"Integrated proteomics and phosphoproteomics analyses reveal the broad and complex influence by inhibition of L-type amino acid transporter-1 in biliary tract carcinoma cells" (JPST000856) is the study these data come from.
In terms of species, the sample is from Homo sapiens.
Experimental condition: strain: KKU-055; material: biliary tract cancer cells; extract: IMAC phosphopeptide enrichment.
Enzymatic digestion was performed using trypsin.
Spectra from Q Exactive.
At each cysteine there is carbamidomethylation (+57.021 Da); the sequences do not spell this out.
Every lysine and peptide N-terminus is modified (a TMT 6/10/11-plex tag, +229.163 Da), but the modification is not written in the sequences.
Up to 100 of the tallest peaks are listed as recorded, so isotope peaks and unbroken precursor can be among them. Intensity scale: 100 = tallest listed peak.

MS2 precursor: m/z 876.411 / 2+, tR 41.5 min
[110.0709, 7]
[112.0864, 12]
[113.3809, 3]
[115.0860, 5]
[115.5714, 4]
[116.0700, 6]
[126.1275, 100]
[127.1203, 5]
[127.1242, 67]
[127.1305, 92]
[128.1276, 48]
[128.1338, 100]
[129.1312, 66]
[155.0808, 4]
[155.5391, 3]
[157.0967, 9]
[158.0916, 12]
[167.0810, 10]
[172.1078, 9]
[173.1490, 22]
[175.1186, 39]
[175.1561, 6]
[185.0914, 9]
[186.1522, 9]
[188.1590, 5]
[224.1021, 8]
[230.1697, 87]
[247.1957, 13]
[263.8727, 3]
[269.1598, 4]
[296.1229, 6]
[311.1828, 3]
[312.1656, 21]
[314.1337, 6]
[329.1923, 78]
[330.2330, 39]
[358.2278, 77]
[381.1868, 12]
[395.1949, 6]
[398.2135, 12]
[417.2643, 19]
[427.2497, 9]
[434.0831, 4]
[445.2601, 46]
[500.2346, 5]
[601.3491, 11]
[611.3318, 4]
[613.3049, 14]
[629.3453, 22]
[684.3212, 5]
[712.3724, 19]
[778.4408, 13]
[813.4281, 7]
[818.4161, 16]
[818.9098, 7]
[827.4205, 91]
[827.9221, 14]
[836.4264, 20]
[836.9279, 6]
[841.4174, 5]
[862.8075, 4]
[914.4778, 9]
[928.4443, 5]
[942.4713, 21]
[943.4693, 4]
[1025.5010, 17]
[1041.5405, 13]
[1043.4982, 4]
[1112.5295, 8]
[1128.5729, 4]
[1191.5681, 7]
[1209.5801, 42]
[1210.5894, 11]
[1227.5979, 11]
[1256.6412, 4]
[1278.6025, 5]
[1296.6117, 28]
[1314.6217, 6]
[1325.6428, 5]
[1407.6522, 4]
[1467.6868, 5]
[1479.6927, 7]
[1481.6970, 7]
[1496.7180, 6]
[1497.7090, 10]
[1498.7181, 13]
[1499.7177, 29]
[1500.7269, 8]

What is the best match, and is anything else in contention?
QSPSPSEVSQS(ph)PGR
Match confidence: 0.99
Lower-ranked matches: n/a

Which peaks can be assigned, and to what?
128.1338 reporter ion, 126.1275 reporter ion, 127.1305 reporter ion, 827.4205 precursor-H3PO4 2+, 230.1697 tag ion, 329.1923 y3, 358.2278 b1, 127.1242 reporter ion, 129.1312 reporter ion, 128.1276 reporter ion, 445.2601 b2, 1209.5801 y12-H3PO4, 330.2330 a1, 175.1186 y1, 1296.6117 y13-H3PO4, 629.3453 b4, 942.4713 b7, 312.1656 y3-NH3, 712.3724 y7-H3PO4, 417.2643 a2, 1025.5010 y10-H3PO4, 613.3049 y6-H3PO4, 827.9221 precursor-H3PO4 2+ isotope, 1041.5405 b8, 158.0916 y1-NH3, 112.0864 R-NH3 immonium, 398.2135 y4-H3PO4, 601.3491 a4, 1210.5894 y12-H3PO4 isotope, 167.0810 internal SP-H2O, 185.0914 internal SP, 427.2497 b2-H2O, 914.4778 a7, 157.0967 internal SP-CO, 1112.5295 y11-H3PO4, 813.4281 b6, 296.1229 internal PSE-H2O, 314.1337 internal PSE, 1325.6428 b11-H3PO4, 841.4174 y8-H3PO4, 127.1203 reporter ion, 500.2346 internal PSEVS, 928.4443 y9-H3PO4, 1256.6412 b10, 943.4693 b7 isotope, 611.3318 b4-H2O, 1128.5729 b9, 155.0808 internal PG, 311.1828 y3-H2O

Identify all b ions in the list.
b1, b2, b4, b6, b7, b8, b9 and b10.

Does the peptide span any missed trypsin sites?
It has none.

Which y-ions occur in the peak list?
y1 and y3.

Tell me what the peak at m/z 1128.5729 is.
At m/z 1128.5729: b9, corresponding to the first 9 residues (QSPSPSEVS), charge 1+.